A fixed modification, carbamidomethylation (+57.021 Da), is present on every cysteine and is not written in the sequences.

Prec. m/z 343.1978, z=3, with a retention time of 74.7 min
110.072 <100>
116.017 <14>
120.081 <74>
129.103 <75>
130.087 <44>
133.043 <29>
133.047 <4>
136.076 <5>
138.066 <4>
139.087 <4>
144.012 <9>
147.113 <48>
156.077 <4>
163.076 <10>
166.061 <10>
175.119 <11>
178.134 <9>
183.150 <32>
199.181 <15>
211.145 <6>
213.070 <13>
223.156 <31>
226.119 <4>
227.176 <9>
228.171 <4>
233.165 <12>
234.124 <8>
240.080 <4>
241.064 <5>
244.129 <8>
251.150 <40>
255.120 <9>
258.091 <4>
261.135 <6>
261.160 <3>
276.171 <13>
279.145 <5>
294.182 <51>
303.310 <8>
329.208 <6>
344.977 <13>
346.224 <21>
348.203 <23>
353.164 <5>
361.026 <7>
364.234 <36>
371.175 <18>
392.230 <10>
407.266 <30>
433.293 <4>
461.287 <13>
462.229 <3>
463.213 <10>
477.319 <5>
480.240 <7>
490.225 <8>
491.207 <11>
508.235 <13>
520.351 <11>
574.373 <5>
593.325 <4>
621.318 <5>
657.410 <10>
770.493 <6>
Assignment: CPLHIIFK, probability 99%
Modifications: only the fixed ones | Theoretical neutral mass: 1026.5685 Da | Backbone bonds with an ion: 6 of 7 | Neutral mass: 1026.572 Da | Residues the ladder does not order: C1-P2
Fragment ions:
110.072 → immonium H
120.081 → immonium F
129.103 → y1-H2O
130.087 → y1-NH3
133.043 → a1
147.113 → y1
183.150 → int(PL-CO)
199.181 → int(II-CO)
211.145 → int(PL)
223.156 → int(LH-CO)
227.176 → int(II)
233.165 → int(IF-CO)
240.080 → b2-H2O
251.150 → int(LH)
258.091 → b2
261.160 → int(IF)
276.171 → y2-H2O
294.182 → y2
329.208 → y5++
348.203 → int(PLH)
353.164 → b3-H2O
364.234 → int(LHI)
371.175 → b3
407.266 → y3
461.287 → int(PLHI)
477.319 → int(LHII)
480.240 → a4
490.225 → b4-H2O
508.235 → b4
520.351 → y4
574.373 → int(PLHII)
593.325 → a5
621.318 → b5
657.410 → y5
770.493 → y6

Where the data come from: The sample material stems from Mus musculus. Sample details: strain: C57BL/6J; material: isolated lung alveolar type 2 cells; genotype: Sftpc I73T knock-in (I73T/CreERT). Protease for the digest: trypsin. Which instrument and fragmentation? Q Exactive HF and HCD.